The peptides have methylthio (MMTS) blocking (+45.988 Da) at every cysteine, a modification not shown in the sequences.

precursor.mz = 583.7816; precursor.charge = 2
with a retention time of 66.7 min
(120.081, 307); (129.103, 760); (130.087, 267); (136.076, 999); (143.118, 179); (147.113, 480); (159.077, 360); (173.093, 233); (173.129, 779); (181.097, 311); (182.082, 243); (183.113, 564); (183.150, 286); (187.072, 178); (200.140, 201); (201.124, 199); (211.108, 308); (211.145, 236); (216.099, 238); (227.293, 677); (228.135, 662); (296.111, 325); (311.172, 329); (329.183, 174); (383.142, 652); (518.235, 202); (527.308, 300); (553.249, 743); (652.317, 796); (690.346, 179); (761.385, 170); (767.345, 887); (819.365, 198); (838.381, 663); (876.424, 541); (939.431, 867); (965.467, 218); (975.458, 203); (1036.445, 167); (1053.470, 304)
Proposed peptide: LNTADVGISCK (high, 99%)
Mods: only the fixed ones | Calculated mass: 1165.5471 Da | Matched intensity: 69% | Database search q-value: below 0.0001 | Precursor neutral mass: 1165.549 Da | Residues the ladder does not order: G7-I8
Explained peaks:
767.345,y7
939.431,y9
652.317,y6
173.129,int. IS-CO
129.103,y1-H2O
553.249,y5
838.381,y8
228.135,b2
383.142,y3
183.113,int. IS-H2O
147.113,y1
159.077,int. AD-CO
311.172,b3-H2O
296.111,y2
211.108,b2-NH3
1053.470,y10
130.087,y1-NH3
216.099,int. NT
173.093,int. TA
518.235,y10-H2O^2+
200.140,a2
201.124,int. IS
187.072,int. AD
329.183,b3
1036.445,y10-NH3

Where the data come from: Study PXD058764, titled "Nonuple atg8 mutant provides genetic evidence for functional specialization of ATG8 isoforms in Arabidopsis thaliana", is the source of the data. Organism of origin: Arabidopsis thaliana. Sample conditions: strain: Col-0; material: seedlings, 7-day-old; extract: streptavidin pull-down of biotinylated proteins, on-bead trypsin digest. Digest: trypsin. Acquired on Orbitrap Exploris 480 with HCD.